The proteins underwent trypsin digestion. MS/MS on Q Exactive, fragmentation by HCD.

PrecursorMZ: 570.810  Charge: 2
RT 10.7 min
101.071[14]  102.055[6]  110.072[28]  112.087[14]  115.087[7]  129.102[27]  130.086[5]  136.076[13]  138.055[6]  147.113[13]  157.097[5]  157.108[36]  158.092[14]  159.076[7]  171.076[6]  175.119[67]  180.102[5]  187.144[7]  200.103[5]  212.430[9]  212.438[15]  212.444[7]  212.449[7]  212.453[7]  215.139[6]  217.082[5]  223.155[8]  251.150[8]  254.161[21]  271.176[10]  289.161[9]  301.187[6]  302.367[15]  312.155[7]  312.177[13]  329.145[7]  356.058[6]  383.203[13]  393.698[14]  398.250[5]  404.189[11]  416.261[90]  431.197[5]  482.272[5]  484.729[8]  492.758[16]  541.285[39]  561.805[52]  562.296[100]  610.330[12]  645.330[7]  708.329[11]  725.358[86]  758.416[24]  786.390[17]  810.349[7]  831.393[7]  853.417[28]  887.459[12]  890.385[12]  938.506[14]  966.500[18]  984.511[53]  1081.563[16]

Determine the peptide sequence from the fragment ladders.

The precursor ion at m/z 570.810 carries charge 2+, so its neutral mass is 1139.605 Da.

In the y series, reading runs from the C-terminus and begins at water plus a proton (19.018):
y1 175.119: +156.101 = R
y3 416.261: +241.142 = a gap, perhaps L/I + Q
y 758.416: +342.155 = a gap, not read here
y 887.459: +129.043 = E
y 984.511: +97.052 = P
Interval from the last y ion to the full peptide (MH+): 156.10 = R

b fragments, read from the N-terminus, starting with one proton (1.007):
b2 254.161: +253.154 = a gap, perhaps P + R
b3 383.203: +129.042 = E
b4 482.272: +99.069 = V
b5 610.330: +128.058 = Q
b6 725.358: +115.028 = D
b7 853.417: +128.059 = Q
b8 966.500: +113.083 = L/I
Delta (MH+ - H2O - last b): 156.10 = R

The spectrum is assigned to RPEVQDQIR, calculated mass 1139.605 Da. These steps cannot tell L from I.

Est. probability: 99%
Labelled peaks: 101.071 -> imm(Q); 102.055 -> imm(E); 112.087 -> imm(R-NH3); 157.108 -> y1-H2O; 158.092 -> y1-NH3; 175.119 -> y1; 254.161 -> b2; 271.176 -> y2-NH3; 383.203 -> b3; 398.250 -> y3-H2O; 416.261 -> y3; 482.272 -> b4; 492.758 -> y8 2+; 561.805 -> p-H2O 2+; 562.296 -> p-NH3 2+; 610.330 -> b5; 708.329 -> b6-NH3; 725.358 -> b6; 758.416 -> y6; 853.417 -> b7; 887.459 -> y7; 938.506 -> a8; 966.500 -> b8; 984.511 -> y8